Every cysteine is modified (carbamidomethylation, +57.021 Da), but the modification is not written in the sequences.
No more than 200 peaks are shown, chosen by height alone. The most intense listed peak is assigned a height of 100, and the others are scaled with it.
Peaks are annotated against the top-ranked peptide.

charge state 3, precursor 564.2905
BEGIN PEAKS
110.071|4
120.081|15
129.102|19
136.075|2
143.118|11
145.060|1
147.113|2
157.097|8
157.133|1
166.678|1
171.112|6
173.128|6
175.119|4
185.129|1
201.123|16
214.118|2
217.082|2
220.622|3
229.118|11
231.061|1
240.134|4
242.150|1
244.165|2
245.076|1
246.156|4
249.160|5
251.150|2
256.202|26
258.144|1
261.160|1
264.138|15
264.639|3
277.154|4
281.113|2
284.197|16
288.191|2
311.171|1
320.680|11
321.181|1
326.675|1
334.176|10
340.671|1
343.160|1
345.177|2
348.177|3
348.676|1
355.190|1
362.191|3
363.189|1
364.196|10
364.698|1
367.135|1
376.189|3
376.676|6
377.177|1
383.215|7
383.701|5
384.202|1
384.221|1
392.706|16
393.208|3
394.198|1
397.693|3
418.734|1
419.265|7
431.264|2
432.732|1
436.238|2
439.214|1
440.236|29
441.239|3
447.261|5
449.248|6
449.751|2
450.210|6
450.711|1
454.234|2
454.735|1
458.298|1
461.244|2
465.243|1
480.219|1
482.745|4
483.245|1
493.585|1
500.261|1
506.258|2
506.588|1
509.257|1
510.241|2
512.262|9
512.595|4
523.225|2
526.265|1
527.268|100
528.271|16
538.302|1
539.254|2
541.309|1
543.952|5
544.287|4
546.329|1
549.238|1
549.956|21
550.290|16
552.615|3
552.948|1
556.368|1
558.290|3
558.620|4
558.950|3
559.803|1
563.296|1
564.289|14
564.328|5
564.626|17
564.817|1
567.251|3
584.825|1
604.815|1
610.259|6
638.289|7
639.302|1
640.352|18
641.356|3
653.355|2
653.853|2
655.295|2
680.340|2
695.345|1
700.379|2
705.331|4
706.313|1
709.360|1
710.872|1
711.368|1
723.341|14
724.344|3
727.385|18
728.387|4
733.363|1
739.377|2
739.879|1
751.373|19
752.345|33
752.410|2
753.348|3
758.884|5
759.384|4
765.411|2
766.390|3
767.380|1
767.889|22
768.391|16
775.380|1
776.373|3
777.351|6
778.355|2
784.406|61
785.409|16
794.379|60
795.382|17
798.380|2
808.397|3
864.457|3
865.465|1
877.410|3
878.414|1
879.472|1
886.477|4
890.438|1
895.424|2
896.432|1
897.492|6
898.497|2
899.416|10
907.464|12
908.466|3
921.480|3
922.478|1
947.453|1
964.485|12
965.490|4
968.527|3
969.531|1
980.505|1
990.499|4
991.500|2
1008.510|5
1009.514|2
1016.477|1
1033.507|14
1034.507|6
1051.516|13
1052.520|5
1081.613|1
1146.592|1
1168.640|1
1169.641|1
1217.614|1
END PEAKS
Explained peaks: 175.12 y1 | 246.16 y2 | 383.22 y3 | 440.24 y4 | 220.62 y4++ | 527.27 y5 | 264.14 y5++ | 640.35 y6 | 320.68 y6++ | 727.39 y7 | 364.20 y7++ | 784.41 y8 | 392.71 y8++ | 897.49 y9 | 449.25 y9++ | 968.53 y10 | 1081.61 y11 | 541.31 y11++ | 1168.64 y12 | 584.83 y12++ | 653.36 y13++ | 710.87 y14++ | 739.38 y15++ | 767.89 y16++ | 512.26 y16+++ | 157.10 b1 | 214.12 b2 | 523.23 b5 | 610.26 b6 | 723.34 b7 | 794.38 b8 | 397.69 b8++ | 907.46 b9 | 454.23 b9++ | 964.49 b10 | 482.75 b10++ | 1051.52 b11 | 526.27 b11++ | 758.88 b16++ | 509.26 y5-H2O | 510.24 y5-NH3 | 355.19 y7-H2O++ | 766.39 y8-H2O | 767.38 y8-NH3 | 383.70 y8-H2O++ | 879.47 y9-H2O | 705.33 b7-H2O | 776.37 b8-H2O | 1033.51 b11-H2O | 1146.59 b12-H2O | 129.10 a1 | 695.35 a7 | 558.29 prec-H2O+++ | 558.62 prec-NH3+++ | 564.29 prec+++ | 143.12 int IG-CO | 145.06 int GS | 157.13 int LA-CO | 171.11 int IG | 173.13 int SL-CO | 185.13 int LA | 201.12 int SL | 240.13 int IGS-H2O | 242.15 int AIG | 258.14 int IGS | 345.18 int GSIS | 367.14 int GGDH | 110.07 imm. H | 264.64 y5++ M+1 | 321.18 y6++ M+1 | 364.70 y7++ M+1 | 384.20 y8-H2O++ M+1 | 384.22 y3 M+1 | 393.21 y8++ M+1 | 441.24 y4 M+1 | 449.75 y9++ M+1 | 454.74 b9++ M+1 | 483.25 b10++ M+1 | 512.60 y16+++ M+1 | 528.27 y5 M+1 | 558.95 prec-NH3+++ M+1 | 564.63 prec+++ M+1 | 641.36 y6 M+1 | 653.85 y13++ M+1 | 711.37 y14++ M+1 | 724.34 b7 M+1 | 728.39 y7 M+1 | 739.88 y15++ M+1 | 759.38 b16++ M+1 | 768.39 y16++ M+1 | 785.41 y8 M+1 | 795.38 b8 M+1 | 898.50 y9 M+1 | 908.47 b9 M+1 | 965.49 b10 M+1 | 969.53 y10 M+1 | 1034.51 b11-H2O M+1 | 1052.52 b11 M+1 | 1169.64 y12 M+1
Best match: [Carbamyl]-LGGDHSLAIGSISGHAR - 99%
Chemical formula: C70H115N25O24; Theoretical neutral mass: 1689.8547 Da; Share of listed intensity explained: 68%; Protein match: Arginase-1 (ARG1, P05089); Position in protein: 97-113; Protein's organism: Homo sapiens; Measured neutral mass: 1689.850 Da

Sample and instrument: Organism: Homo sapiens. The sample: clinical group: histologically normal; time: adult; material: liver; extract: basic reversed-phase peptide fractionation; method: basic reversed-phase fractionation, LTQ Orbitrap Velos; fraction: 23. Fragmentation method: HCD.